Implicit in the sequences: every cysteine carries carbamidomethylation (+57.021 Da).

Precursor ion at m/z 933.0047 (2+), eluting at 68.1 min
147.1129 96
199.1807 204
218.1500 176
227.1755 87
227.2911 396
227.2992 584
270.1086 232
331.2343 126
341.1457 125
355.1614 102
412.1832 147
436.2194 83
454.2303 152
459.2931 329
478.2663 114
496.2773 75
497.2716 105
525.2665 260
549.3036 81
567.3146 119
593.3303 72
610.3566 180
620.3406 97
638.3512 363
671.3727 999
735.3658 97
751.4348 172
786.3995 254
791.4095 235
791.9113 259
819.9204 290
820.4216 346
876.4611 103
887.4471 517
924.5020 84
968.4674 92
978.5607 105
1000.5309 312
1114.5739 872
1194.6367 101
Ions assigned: {"671.37": "y7", "1114.57": "y11", "887.45": "y9", "638.35": "b7", "820.42": "y17^2 13C", "459.29": "y5", "1000.53": "y10", "819.92": "y17^2", "525.27": "int(PDGALA)", "791.91": "y16^2 13C", "786.40": "y8", "791.41": "y16^2", "270.11": "int(GPD)", "199.18": "a2", "610.36": "a7", "218.15": "y2", "751.43": "b8", "454.23": "int(PDGAL)", "331.23": "y3", "341.15": "int(GPDA)", "567.31": "b6", "478.27": "b5-H2O", "978.56": "b10", "876.46": "y18^2", "355.16": "int(PDAA)", "1194.64": "b12", "620.34": "b7-H2O", "147.11": "y1", "227.18": "b2", "549.30": "b6-H2O", "496.28": "b5"}
Best hit: LLGPDAAINLTDPDGALAK, 0.99
Mods: none | Calculated mass: 1863.9942 Da | Mass error: +0.4 ppm | Explained intensity: 82% | Bond coverage: 15 of 18 | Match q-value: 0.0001 | Protein match: Dynactin subunit 2 (DCTN2, Q13561) | Location: 157-175 | Protein's organism: Homo sapiens | Neutral mass: 1863.995 Da

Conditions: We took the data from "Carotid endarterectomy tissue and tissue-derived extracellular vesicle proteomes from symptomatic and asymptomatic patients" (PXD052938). Taxon: Homo sapiens. Tissue was pulverised and extracted in RIPA buffer. EVs were isolated by collagenase digestion, size exclusion chromatography and density gradient ultracentrifugation. Digestion used the PreOmics iST kit (Lys-C/trypsin). Label-free LC-MS/MS was run on an Orbitrap Exploris 480. The enzyme used for digestion was trypsin. Setup: Orbitrap Exploris 480, HCD.